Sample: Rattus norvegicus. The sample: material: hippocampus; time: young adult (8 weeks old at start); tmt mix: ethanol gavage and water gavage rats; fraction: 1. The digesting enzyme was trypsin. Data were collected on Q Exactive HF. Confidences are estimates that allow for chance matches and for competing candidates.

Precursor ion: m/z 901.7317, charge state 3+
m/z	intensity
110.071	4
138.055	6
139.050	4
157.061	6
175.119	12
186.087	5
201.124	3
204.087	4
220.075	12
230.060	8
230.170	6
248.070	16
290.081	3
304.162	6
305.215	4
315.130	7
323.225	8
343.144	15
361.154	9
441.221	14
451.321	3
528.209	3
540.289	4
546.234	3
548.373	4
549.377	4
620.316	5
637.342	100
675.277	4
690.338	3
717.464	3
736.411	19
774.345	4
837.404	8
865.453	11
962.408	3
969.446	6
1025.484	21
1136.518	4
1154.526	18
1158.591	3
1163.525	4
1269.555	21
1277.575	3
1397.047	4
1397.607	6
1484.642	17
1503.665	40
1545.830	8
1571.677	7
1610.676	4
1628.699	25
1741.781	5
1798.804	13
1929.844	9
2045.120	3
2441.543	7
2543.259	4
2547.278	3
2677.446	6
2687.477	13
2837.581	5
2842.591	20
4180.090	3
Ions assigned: imm. H at 110.071, y1 at 175.119, int. GQ at 186.087, int. SL at 201.124, a2 at 220.075, b2-H2O at 230.060, b2 at 248.070, int. EC(cam) at 290.081, y2 at 304.162, int. GQE at 315.130, b3-H2O at 343.144, b3 at 361.154, y3 at 441.221, y4 at 540.289, b5 at 546.234, y5-NH3 at 620.316, y5 at 637.342, b6 at 675.277, y6 at 736.411, b7 at 774.345, y7 at 865.453, b9 at 962.408, y8 at 1025.484, y9-H2O at 1136.518, y9 at 1154.526, y10 at 1269.555, y11 at 1397.607, y12 at 1484.642, y13 at 1571.677, y14-H2O at 1610.676, y14 at 1628.699, y15 at 1741.781, y16 at 1798.804, y17 at 1929.844
Peptide call: C(cam)SLGQEVMGIGSSQDEC(cam)EVPVHER
Probability: 99%
Precursor error: -0.1 ppm; Matched intensity: 68%; Cleavages seen: 21 of 23; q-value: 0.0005; Protein's organism: Rattus norvegicus; Observed mass: 2702.173 Da; Order not shown by the fragments: C1-S2, G4-Q5